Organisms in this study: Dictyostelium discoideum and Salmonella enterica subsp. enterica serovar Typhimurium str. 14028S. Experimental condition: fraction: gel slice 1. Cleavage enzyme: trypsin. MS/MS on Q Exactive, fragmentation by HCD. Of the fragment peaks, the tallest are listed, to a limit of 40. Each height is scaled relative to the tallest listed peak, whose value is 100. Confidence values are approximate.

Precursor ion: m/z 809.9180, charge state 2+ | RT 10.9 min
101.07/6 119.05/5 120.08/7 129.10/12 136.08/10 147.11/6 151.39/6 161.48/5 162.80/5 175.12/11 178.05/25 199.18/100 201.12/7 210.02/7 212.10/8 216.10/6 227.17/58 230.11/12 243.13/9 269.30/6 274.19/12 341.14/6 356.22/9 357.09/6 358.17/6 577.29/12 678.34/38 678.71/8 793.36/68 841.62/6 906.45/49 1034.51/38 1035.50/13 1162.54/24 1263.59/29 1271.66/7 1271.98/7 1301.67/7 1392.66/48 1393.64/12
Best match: IIETQQLDTSSEVR
Chance of being right: 99%
PTMs: none | Monoisotopic mass: 1617.8210 Da | Precursor error: +0.3 ppm | Matched intensity: 68% | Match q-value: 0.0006 | Protein match: Myosin heavy chain kinase A (mhkA, P42527) | Residues: 308-321 | Organism: Dictyostelium discoideum | Neutral mass: 1617.821 Da | Stretches of unproven order: T4-Q5, S10-E12
Assignments: {"199.18": "a2", "793.36": "y7", "227.17": "b2", "906.45": "y8", "1392.66": "y12", "1034.51": "y9", "678.34": "y6", "230.11": "TQ internal", "577.29": "y5", "274.19": "y2", "175.12": "y1", "243.13": "IE internal", "356.22": "b3", "212.10": "TQ-H2O internal", "358.17": "TQQ internal", "101.07": "Imm-Q"}